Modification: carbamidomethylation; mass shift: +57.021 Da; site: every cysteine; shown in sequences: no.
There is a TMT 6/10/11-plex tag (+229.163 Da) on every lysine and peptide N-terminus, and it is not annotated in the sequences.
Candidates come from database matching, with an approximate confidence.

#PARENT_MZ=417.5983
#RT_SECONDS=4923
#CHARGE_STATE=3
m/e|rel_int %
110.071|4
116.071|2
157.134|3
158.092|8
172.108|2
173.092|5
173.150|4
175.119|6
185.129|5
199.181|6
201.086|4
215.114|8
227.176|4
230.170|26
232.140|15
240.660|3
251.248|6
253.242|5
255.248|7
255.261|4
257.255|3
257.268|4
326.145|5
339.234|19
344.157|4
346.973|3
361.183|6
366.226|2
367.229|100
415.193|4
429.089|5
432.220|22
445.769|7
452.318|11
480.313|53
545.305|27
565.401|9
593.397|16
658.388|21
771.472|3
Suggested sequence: HIIILAEGR
Estimated probability: 0.99
Also possible: -
Elemental formula: C54[13C]4H100N15[15N]O14
Calculated monoisotopic mass: 1249.7709 Da
Intensity explained: 86%
Order taken from the database: none
Assignments:
| m/z | ion |
|---|---|
| 110.07 | imm H |
| 157.13 | internal-LA-CO |
| 158.09 | y1-NH3+ |
| 173.09 | internal-AE-CO |
| 175.12 | y1+ |
| 185.13 | internal-LA |
| 199.18 | internal-II-CO |
| 201.09 | internal-AE |
| 215.11 | y2-NH3+ |
| 227.18 | internal-II |
| 230.17 | cleaved tag |
| 232.14 | y2+ |
| 240.66 | b2++ |
| 339.23 | a1+ |
| 344.16 | y3-NH3+ |
| 361.18 | y3+ |
| 367.23 | b1+ |
| 415.19 | y4-NH3+ |
| 432.22 | y4+ |
| 452.32 | a2+ |
| 480.31 | b2+ |
| 545.31 | y5+ |
| 565.40 | a3+ |
| 593.40 | b3+ |
| 658.39 | y6+ |
| 771.47 | y7+ |

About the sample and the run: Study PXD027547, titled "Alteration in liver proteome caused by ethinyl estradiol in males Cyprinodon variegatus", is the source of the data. Sample origin: Cyprinodon variegatus. Sample conditions: run type: fraction series; material: liver; sex: male; TMT mix: 5 ethinyl estradiol 100 ng/L pools and 5 solvent control (DMSO) pools; time: 7 days exposure. Protease used: trypsin. Spectra were acquired on LTQ Orbitrap Elite.